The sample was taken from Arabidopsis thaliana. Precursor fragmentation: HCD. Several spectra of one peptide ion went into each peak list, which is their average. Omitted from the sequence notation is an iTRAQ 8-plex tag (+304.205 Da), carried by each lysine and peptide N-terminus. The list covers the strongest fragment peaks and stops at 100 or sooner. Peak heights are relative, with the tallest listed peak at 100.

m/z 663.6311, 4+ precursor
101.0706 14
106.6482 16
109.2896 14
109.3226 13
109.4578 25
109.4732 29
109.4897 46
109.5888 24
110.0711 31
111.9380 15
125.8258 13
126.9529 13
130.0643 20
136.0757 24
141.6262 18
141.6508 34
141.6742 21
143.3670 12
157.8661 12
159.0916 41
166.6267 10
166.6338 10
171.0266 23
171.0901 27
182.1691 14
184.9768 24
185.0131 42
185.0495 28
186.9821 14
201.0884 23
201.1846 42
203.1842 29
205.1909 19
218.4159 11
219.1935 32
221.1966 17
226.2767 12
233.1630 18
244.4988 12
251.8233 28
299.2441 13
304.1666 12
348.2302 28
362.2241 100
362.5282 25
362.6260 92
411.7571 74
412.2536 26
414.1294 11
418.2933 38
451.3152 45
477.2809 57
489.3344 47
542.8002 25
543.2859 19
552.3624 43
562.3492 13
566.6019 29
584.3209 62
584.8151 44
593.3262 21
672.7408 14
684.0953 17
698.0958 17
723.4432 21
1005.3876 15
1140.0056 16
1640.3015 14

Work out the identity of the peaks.
- 451.32: y1
- 552.36: y2
- 418.29: b1
- 489.33: b2
- 723.44: b4
- 362.22: b4++
- 411.76: b5++
- 477.28: b6++
- 542.80: b7++
- 593.33: b8++
- 584.32: b8-H2O++
- 101.07: Q immonium
- 110.07: H immonium
- 159.09: W immonium
- 412.25: b5++ M+1
- 584.82: b8-H2O++ M+1

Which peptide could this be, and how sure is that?
IAPHVMMTWIFLNQITK
P(correct): 0.99

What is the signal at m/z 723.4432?
Peak m/z 723.4432 -> b4: the first 4 residues (IAPH), charge 1+.

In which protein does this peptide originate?
Mitochondrial dicarboxylate/tricarboxylate transporter DTC (DTC, Q9C5M0), residues 275 to 291.